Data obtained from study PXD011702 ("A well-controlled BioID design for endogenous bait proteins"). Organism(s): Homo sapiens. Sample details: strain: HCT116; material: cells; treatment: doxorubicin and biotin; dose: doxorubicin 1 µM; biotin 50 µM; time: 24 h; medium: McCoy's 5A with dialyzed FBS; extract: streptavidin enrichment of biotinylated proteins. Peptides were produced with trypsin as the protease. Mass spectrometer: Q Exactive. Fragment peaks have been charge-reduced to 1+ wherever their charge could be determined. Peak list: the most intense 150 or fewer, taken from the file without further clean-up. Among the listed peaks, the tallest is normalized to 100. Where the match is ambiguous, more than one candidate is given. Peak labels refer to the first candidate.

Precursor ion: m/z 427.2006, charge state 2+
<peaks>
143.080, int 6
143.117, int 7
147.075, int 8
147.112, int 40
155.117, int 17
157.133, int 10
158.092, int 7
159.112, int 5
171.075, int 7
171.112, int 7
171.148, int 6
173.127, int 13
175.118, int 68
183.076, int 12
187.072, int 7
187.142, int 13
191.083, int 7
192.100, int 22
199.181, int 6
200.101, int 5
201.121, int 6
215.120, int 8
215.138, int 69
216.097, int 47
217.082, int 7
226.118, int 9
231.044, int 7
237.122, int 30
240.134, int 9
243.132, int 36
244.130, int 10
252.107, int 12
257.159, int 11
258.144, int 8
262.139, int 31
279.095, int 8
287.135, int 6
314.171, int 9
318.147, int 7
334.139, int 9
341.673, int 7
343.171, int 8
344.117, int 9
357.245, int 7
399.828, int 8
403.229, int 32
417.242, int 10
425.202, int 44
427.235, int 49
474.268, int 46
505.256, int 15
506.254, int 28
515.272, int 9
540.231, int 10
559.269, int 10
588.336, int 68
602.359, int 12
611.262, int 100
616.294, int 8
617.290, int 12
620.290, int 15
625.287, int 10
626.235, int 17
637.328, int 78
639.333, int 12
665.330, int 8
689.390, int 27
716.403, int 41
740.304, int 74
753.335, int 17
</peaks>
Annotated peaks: 147.112 [y1], 215.138 [a2], 243.132 [b2], 244.130 [y2-H2O], 262.139 [y2], 314.171 [b3], 425.202 [y3], 540.231 [y4], 611.262 [y5], 740.304 [y6]
ID: LEADYDK
Match probability: 0.99
Chemical formula: C37H56N8O15
Monoisotopic mass: 852.3865 Da
Mass error: +0.2 ppm
Intensity explained: 30%
Bond coverage: 6 of 6
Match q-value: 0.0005
Protein match: Regulator of nonsense transcripts 1 (UPF1, Q92900)
Residues: 312-318
Residues the ladder does not order: none